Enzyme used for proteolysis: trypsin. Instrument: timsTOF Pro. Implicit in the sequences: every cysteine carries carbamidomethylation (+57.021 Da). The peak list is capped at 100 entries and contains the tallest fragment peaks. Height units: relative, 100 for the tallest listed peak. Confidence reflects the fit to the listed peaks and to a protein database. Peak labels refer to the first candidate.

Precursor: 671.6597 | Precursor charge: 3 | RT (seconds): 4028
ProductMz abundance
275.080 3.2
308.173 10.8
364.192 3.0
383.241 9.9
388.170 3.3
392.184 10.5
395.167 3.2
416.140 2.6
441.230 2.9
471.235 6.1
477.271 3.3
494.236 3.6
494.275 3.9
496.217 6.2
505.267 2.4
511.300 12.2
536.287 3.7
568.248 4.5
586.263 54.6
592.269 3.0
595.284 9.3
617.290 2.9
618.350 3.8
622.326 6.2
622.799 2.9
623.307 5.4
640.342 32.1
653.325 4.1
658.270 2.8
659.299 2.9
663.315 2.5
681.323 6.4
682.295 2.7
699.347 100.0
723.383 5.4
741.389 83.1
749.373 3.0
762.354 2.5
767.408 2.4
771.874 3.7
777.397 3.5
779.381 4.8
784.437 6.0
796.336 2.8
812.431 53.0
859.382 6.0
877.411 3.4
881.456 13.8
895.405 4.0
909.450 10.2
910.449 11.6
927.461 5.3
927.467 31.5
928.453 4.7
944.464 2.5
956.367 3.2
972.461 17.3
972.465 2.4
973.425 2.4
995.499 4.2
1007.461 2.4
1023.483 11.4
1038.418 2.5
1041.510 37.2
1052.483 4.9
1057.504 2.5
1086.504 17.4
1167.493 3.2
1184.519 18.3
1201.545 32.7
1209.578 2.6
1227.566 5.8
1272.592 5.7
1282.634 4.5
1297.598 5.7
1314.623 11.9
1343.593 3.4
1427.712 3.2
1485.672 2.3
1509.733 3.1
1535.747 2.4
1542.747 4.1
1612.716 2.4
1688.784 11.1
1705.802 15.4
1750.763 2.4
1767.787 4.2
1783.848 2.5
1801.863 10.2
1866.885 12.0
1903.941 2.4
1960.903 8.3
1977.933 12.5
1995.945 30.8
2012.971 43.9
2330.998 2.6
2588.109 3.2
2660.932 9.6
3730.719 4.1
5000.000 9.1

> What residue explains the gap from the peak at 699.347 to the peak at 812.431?
The match is leucine or isoleucine (L/I): gap 113.084, residue mass 113.084.

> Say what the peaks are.
383.24 y3
511.30 y4
640.34 y5
741.39 y6
927.47 y7
1041.51 y8
1201.55 y9
1314.62 y10
1427.71 y11
1542.75 y12
771.87 y12^2+
1705.80 y13
308.17 b3
471.24 b4
586.26 b5
699.35 b6
812.43 b7
972.46 b8
1086.50 b9
1272.59 b10
1767.79 b14
494.28 y4-17
622.33 y5-18
723.38 y6-18
910.45 y7-17
1184.52 y9-17
592.27 y9-18^2+
1297.60 y10-17
1688.78 y13-17
1801.86 y14-17
568.25 b5-18
1612.72 b13-18
1750.76 b14-17
784.44 a7
944.46 a8
2012.97 precursor
275.08 internal-CN
392.18 internal-IYD
395.17 internal-EQH
494.24 internal-EQHV
496.22 internal-TEQH
505.27 internal-IYDI

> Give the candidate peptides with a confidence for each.
GHIYDILCNWTEQHVK
Confidence: near certain, 99%